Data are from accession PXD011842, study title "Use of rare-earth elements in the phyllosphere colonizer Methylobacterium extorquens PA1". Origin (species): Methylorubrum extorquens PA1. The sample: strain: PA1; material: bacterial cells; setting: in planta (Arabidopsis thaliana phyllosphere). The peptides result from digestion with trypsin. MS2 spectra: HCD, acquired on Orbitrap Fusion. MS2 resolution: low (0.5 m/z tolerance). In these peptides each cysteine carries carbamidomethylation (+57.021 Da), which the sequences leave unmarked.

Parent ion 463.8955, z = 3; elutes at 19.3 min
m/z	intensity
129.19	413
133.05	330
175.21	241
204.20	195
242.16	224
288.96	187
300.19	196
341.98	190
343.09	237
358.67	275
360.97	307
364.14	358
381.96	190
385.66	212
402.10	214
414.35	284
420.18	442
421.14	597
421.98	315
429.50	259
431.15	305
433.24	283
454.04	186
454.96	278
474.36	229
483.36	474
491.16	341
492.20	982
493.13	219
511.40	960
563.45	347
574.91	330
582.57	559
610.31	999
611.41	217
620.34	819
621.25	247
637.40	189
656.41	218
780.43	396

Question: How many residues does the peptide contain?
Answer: It contains 14 residues.

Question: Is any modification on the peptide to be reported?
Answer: No modifications to list.

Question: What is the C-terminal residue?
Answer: Lysine (K)

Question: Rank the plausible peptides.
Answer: GRPSLVCGAAGCGK, confident, 99%

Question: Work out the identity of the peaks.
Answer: 129.19 -> y1-H2O, 204.20 -> y2, 364.14 -> y3, 385.66 -> b7++, 414.35 -> b8++, 421.14 -> y4, 492.20 -> y5, 493.13 -> y5 isotope, 511.40 -> b5, 563.45 -> y6, 610.31 -> b6, 611.41 -> b6 isotope, 620.34 -> y7, 621.25 -> y7 isotope, 780.43 -> y8